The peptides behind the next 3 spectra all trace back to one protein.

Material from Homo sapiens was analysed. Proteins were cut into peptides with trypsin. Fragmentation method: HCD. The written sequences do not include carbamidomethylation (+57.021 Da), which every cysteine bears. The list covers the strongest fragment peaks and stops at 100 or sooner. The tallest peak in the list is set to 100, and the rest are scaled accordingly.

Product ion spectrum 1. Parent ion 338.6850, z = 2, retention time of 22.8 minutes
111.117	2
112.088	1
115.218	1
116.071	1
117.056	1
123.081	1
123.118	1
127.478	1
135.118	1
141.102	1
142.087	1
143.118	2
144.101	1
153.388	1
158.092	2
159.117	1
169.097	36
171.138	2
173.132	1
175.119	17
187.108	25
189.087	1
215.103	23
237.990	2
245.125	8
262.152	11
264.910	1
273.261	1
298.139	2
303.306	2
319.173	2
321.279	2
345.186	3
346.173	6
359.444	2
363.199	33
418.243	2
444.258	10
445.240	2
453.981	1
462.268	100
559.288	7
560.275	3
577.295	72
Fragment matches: y1 = 175.119, y2 = 262.152, y3 = 363.199, y4 = 462.268, y5 = 577.295, b2 = 215.103, y1-NH3 = 158.092, y2-NH3 = 245.125, y3-H2O = 345.186, y3-NH3 = 346.173, y4-H2O = 444.258, y4-NH3 = 445.240, y5-H2O = 559.288, a2 = 187.108, int(TS) = 189.087, Imm-R-NH3 = 112.088
Candidate sequences: {"VDVTSR": "99%"}

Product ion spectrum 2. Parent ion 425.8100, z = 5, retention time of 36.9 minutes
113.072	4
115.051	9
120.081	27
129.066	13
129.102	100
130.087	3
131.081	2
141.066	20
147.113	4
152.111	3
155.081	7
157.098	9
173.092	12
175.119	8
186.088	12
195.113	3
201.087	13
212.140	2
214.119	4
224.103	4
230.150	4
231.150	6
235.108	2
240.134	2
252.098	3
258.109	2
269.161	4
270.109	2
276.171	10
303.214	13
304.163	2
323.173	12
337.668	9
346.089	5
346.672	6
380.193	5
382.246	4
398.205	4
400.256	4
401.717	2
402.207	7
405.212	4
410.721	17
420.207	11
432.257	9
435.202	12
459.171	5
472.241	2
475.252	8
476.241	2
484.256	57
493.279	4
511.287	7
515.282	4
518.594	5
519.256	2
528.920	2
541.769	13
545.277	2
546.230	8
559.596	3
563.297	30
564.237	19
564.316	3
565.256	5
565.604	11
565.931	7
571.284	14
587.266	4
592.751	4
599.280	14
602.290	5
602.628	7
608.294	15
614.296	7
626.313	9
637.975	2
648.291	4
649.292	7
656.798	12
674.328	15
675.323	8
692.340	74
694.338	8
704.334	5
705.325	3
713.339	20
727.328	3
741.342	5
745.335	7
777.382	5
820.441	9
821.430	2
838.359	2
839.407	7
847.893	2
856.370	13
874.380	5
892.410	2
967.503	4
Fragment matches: y1 = 147.113, y2 = 303.214, y2++ = 152.111, y3 = 432.257, y4 = 563.297, y5 = 692.340, y5++ = 346.672, y6 = 820.441, y6++ = 410.721, y7 = 967.503, y7++ = 484.256, y7+++ = 323.173, y8++ = 541.769, y9++ = 599.280, y10++ = 656.798, y11++ = 713.339, y12++ = 777.382, y12+++ = 518.594, y14+++ = 571.284, y15+++ = 614.296, y16+++ = 637.975, b2 = 157.098, b3 = 214.119, y1-NH3 = 130.087, y5-H2O = 674.328, y5-H2O++ = 337.668, y6-H2O++ = 401.717, y6-NH3++ = 402.207, y7-H2O++ = 475.252, y11-H2O++ = 704.334, a2 = 129.102, int(GG) = 115.051, int(GA) = 129.066, int(AE-CO) = 173.092, int(GGA) = 186.088, int(AE) = 201.087, int(TK-H2O) = 212.140, int(TK) = 230.150, int(GAE) = 258.109, int(FK) = 276.171, int(DDD) = 346.089, int(GTKL) = 400.256, int(FKE) = 405.212, int(LDDD) = 459.171, int(KLDD) = 472.241, Imm-F = 120.081
Candidate sequences: {"VGGAEGTKLDDDFKEMERK": "99%"}

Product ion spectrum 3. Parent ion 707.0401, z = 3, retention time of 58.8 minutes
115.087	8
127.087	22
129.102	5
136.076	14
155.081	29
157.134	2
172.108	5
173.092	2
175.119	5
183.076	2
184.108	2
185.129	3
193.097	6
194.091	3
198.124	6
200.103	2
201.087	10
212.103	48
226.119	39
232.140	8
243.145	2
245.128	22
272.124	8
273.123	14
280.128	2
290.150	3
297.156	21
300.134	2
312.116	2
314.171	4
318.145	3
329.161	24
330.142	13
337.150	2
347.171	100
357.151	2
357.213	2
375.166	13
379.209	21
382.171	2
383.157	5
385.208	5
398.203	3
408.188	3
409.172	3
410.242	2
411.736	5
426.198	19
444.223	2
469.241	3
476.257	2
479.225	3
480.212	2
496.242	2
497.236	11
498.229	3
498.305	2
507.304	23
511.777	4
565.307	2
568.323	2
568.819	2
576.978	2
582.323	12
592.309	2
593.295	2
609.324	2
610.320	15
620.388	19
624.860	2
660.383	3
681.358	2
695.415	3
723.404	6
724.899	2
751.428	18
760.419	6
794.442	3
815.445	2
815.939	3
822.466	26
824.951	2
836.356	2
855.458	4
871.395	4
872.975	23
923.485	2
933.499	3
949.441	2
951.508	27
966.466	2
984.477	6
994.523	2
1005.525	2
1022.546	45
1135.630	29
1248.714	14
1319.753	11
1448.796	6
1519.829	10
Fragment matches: y1 = 175.119, y2 = 232.140, y3 = 379.209, y4 = 507.304, y5 = 620.388, y6 = 751.428, y7 = 822.466, y7++ = 411.736, y8 = 951.508, y8++ = 476.257, y9 = 1022.546, y9++ = 511.777, y10 = 1135.630, y10++ = 568.323, y11 = 1248.714, y11++ = 624.860, y12 = 1319.753, y12++ = 660.383, y13 = 1448.796, y13++ = 724.899, y14 = 1519.829, y14++ = 760.419, y16++ = 872.975, b2 = 155.081, b3 = 212.103, b4 = 375.166, b9 = 871.395, b10 = 984.477, y8-H2O = 933.499, y9-NH3 = 1005.525, y15-H2O++ = 815.445, y15-NH3++ = 815.939, b3-H2O = 194.091, b10-H2O = 966.466, a2 = 127.087, a3 = 184.108, a4 = 347.171, int(AL-CO) = 157.134, int(QA-CO) = 172.108, int(AE-CO) = 173.092, int(AE-H2O) = 183.076, int(AL) = 185.129, int(PQ-CO) = 198.124, int(QA) = 200.103, int(AE) = 201.087, int(PQ) = 226.119, int(AEA) = 272.124, int(PQA) = 297.156, int(EAL) = 314.171, int(PGY) = 318.145, int(AEAL) = 385.208, int(PQAE) = 426.198, int(PQAEA) = 497.236, int(PQAEAL) = 610.320, Imm-Y = 136.076
Candidate sequences: {"GPGYPQAEALLAEAMLKFGR": "99%"}

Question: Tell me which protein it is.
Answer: Endophilin-A1 (SH3GL2, Q99962).

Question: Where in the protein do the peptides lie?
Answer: VGGAEGTKLDDDFKEMERK (21-39), VDVTSR (40-45), GPGYPQAEALLAEAMLKFGR (83-102).

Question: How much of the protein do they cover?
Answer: They cover 13% of the protein, 45 of its 352 residues.